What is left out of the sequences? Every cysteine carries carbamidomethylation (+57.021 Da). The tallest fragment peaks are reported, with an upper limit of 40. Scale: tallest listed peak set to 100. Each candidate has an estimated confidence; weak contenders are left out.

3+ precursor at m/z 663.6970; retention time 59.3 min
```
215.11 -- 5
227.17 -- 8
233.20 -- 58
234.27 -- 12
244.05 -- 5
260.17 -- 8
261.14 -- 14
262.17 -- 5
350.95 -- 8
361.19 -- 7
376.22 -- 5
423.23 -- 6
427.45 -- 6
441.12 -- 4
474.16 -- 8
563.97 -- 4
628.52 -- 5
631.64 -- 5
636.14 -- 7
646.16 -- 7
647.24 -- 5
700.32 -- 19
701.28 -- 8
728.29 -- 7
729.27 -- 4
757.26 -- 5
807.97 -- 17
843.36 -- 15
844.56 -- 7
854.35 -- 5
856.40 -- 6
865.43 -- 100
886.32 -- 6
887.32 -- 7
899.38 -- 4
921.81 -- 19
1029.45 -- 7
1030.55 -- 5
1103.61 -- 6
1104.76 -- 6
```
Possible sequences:
* FLDTLRLEDWPELTLK (prob. 0.99)
Modified residues: none
Precursor mass error: +3.7 ppm
Backbone bonds with an ion: 6 of 15
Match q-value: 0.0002
Observed mass: 1988.069 Da
Order taken from the database: F1-L2, T4-D9, W10-E12, L15-K16
Fragment assignments: 260.17 = y2 +LK, 361.19 = y3 +T, 474.16 = y4 +L, 886.32 = y7 +WPE, 261.14 = b2 +FL, 376.22 = b3 +D, 1103.61 = b9, 728.29 = b6-H2O, 233.20 = a2, 700.32 = y6 or y11 2+, 865.43 = b14 2+ or y14 2+, 921.81 = y15 2+ or b15 2+

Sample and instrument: Organism of origin: Bacillus subtilis subsp. subtilis NCIB 3610 = ATCC 6051 = DSM 10. Conditions of this sample: strain: NCIB 3610; material: pellicle biofilm cells; time: 28 h. Proteolytic enzyme: trypsin. Precursor fragmentation: HCD. Expect fragment mass errors of up to 0.5 m/z.